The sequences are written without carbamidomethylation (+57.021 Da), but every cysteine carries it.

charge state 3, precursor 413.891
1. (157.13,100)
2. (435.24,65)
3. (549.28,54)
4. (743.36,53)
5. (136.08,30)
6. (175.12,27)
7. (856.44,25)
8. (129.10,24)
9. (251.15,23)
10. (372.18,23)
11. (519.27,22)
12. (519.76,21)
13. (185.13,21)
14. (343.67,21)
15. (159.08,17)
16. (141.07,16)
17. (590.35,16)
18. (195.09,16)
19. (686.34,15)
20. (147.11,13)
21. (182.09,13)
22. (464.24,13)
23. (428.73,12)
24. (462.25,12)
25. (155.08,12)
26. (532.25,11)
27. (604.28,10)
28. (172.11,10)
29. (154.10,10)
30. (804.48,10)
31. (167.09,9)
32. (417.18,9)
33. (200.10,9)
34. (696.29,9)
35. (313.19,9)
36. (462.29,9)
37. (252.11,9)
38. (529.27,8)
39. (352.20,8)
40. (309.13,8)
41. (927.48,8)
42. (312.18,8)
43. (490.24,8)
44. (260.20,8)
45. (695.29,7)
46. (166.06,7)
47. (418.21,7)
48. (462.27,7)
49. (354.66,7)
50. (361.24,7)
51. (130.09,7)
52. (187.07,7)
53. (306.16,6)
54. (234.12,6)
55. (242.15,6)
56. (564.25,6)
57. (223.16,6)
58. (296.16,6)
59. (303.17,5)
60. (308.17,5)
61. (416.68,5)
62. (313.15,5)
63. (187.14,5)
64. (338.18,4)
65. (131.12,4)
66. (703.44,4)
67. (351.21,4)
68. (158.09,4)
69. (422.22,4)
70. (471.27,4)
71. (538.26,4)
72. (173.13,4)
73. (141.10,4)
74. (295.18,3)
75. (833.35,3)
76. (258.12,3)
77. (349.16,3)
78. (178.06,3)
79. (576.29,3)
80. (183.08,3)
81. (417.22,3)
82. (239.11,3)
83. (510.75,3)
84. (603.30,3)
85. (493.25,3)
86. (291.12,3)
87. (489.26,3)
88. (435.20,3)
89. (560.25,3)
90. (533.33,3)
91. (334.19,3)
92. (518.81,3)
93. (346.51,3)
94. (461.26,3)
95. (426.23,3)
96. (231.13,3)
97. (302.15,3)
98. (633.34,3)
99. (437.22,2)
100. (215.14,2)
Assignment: ALQALGHNPYR
Confidence in the match: 99%
PTMs: none
Chemical formula: C55H86N18O15
Source protein: Lysine--tRNA ligase (lysS, A0AA86DXG0)
Position in protein: 17-27
Species: Sulfurospirillum multivorans
Neutral mass: 1238.651 Da
Order not shown by the fragments: A1-L2
Peak annotations:
a2 157.13
y3 435.24
y4 549.28
y6 743.36
immonium Y 136.08
y1 175.12
y7 856.44
y6²⁺ 372.18
y9-NH3²⁺ 519.76
b2 185.13
y5²⁺ 343.67
internal GH 195.09
y5 686.34
y8²⁺ 464.24
y7²⁺ 428.73
y4-NH3 532.25
internal QA-CO 172.11
internal GH-CO 167.09
internal QA 200.10
b3 313.19
internal HN 252.11
internal GHN 309.13
y8 927.48
y3-NH3 418.21
internal LQ 242.15
b3-NH3 296.16
internal LGH 308.17
y2 338.18
y1-NH3 158.09
internal LGHN 422.22
b3-H2O 295.18
y3-H2O 417.22
Probably mixed in: GELHTIGATTLK (3+), giving y1 147.11, b2 187.07, y2 260.20, y3 361.24, b4 437.22, y4 462.29, y5 533.33, b5 538.26, y6 590.35, y7 703.44, y8 804.48

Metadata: Organisms in this study: Sulfurospirillum multivorans and Sulfurospirillum cavolei NBRC 109482. The sample: material: cells; extract: crude extract, short SDS gel cleanup. Protease used: trypsin. MS/MS on Orbitrap Fusion, fragmentation by HCD.